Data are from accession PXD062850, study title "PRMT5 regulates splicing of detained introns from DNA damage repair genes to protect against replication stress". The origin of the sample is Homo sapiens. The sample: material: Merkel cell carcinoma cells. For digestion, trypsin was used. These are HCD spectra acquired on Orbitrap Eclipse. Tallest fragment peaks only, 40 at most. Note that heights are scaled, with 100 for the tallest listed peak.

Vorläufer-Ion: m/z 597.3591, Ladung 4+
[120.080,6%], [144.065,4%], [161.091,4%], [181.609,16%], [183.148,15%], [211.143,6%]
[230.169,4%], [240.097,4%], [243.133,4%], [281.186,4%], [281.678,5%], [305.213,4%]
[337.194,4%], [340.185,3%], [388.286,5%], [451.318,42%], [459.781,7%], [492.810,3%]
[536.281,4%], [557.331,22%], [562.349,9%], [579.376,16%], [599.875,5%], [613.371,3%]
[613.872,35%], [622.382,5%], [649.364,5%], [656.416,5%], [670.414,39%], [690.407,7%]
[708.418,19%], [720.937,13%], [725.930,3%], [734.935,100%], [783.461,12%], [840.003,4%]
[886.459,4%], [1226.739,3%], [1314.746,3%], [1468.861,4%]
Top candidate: [TMTpro]-EIRPALELLEPIEQK[TMTpro]
Assignment confidence: almost certain, 99%
Mods: a TMTpro tag on the N-terminus and a TMTpro tag on K15 | Theoretical neutral mass: 2385.4128 Da | Precursor mass error: -2.3 ppm | Cleavages seen: 9 of 14 | Observed mass: 2385.407 Da | Order not shown by the fragments: E1-L6
Identified fragments: {"451.318": "y1", "579.376": "y2", "708.418": "y3", "459.781": "y5^2", "492.810": "b6^2", "557.331": "b7^2", "1226.739": "b8", "613.872": "b8^2", "670.414": "b9^2", "1468.861": "b10", "734.935": "b10^2", "783.461": "b11^2", "840.003": "b12^2", "562.349": "y2-17", "281.678": "y2-17^2", "690.407": "y3-18", "725.930": "b10-18^2", "183.148": "int(PI-28)", "211.143": "int(PI)", "243.133": "int(LE)", "340.185": "int(LEP)", "305.213": "cleaved tag"}